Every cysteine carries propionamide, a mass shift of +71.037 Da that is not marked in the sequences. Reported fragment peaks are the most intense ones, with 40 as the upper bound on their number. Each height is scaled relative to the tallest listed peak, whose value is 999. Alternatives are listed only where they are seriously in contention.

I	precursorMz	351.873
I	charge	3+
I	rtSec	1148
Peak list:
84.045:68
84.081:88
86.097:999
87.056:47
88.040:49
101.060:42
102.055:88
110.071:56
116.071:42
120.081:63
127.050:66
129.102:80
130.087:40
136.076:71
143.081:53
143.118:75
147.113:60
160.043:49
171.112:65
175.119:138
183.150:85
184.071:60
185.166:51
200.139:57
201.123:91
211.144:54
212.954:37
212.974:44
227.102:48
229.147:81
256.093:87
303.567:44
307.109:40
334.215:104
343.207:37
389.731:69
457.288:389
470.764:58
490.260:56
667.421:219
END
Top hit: IGSEPLPGKR
Est. probability: 99%
PTMs: none
Chemical formula: C46H80N14O14
Theoretical neutral mass: 1052.5978 Da
Matched intensity: 67%
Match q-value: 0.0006
Protein: Cancer-related nucleoside-triphosphatase homolog (NTPCR, Q1LZ78)
Position in protein: 65-74
Interpreted peaks: imm. E-H2O 84.045 | imm. K-NH3 84.081 | imm. L/I 86.097 | imm. E 102.055 | a2 143.118 | b2 171.112 | y1 175.119 | int(PL-CO) 183.150 | int(PL) 211.144 | int(EP) 227.102 | y4^2 229.147 | y6^2 334.215 | y3-NH3 343.207 | y7-H2O^2 389.731 | y4 457.288 | y9^2 470.764 | y6 667.421

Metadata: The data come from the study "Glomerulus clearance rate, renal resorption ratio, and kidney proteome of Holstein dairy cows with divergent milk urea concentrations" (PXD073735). The sample originates from Bos taurus. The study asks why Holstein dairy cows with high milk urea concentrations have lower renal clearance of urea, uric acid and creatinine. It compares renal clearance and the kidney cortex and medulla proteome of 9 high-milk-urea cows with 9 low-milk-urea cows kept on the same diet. The sample: strain: German Holstein; material: kidney cortex and medulla; medium: total mixed ration, 15% crude protein. enzyme=trypsin. MS instrument: Q Exactive HF.